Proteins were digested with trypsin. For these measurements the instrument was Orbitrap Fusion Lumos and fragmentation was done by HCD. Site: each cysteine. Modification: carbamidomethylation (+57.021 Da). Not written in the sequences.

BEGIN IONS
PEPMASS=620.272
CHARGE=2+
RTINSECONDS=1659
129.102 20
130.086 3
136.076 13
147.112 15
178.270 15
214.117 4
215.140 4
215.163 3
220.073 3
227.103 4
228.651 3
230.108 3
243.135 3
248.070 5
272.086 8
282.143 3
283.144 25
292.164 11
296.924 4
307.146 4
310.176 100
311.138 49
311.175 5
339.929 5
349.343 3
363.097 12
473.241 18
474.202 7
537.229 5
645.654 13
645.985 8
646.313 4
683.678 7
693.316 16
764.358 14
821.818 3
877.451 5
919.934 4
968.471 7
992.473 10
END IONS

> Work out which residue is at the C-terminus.
K = lysine.

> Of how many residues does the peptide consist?
11 residues long.

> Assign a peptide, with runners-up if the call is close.
SCDLAGVETCK
Match probability: 99%

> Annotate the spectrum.
- 129.102: y1-H2O
- 693.316: y6
- 147.112: y1
- 764.358: y7
- 363.097: b3
- 992.473: y9
- 248.070: b2
- 537.229: y4
- 877.451: y8
- 307.146: y2
- 130.086: y1-NH3
- 220.073: a2

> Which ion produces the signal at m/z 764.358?
The peak at m/z 764.358 comes from y7, that is, the last 7 residues (AGVETCK), charge 1+.